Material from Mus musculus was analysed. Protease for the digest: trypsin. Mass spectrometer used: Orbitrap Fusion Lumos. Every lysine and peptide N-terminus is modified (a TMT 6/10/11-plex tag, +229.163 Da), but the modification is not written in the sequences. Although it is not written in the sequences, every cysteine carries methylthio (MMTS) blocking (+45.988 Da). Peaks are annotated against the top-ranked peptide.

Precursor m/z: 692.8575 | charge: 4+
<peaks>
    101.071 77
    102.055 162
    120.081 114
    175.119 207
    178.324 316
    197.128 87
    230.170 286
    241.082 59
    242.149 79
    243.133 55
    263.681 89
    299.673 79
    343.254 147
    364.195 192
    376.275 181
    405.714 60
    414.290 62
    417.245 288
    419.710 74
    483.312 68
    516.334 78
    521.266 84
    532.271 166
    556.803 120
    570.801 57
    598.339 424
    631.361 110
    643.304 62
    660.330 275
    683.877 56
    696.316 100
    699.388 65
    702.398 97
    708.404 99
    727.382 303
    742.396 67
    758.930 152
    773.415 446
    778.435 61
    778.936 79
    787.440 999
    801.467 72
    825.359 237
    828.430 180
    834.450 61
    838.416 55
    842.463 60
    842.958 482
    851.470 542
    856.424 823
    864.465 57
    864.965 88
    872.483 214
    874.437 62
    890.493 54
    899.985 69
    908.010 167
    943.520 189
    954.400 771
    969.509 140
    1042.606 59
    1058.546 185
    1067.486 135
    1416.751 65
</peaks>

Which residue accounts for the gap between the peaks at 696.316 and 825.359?
The peaks are 129.043 apart, matching glutamate (E) with residue mass 129.043.

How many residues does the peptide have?
The peptide is 20 residues long.

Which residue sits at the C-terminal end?
Arginine, R.

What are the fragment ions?
ion	m/z
y12++	787.440
b6-H3PO4	856.424
b6	954.400
y13++	851.470
y13-NH3++	842.958
y6	773.415
b4-H3PO4	598.339
b5-H3PO4	727.382
y3	417.245
whole tag	230.170
y5	660.330
b5	825.359
y7	872.483
y1	175.119
y8	943.520
y9	1058.546
y14++	908.010
y4	532.271
immonium E	102.055
y11++	758.930
b1	343.254
b7-H3PO4	969.509
b7	1067.486
internal-GTKD	631.361
b4	696.316
y10++	708.404
b12-H3PO4++ M+1	864.965
y9-NH3++	521.266
internal-IQ	242.149
y12-H2O++ M+1	778.936
internal-GTK	516.334
immonium Q	101.071
b13-H3PO4++	899.985
b3-H3PO4	483.312
b2	414.290
y5-NH3	643.304
y12-H2O++	778.435
y13-H2O++	842.463
b12-H3PO4++	864.465
internal-EI	243.133

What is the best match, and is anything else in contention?
IAS(ph)DEEIQGTKDAVIQDLER (0.99)

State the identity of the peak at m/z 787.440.
At m/z 787.440: y12++, corresponding to the last 12 residues (GTKDAVIQDLER), charge 2+.

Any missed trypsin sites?
1, after K11.

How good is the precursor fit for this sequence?
Theoretical m/z 692.8584; mass error -1.4 ppm.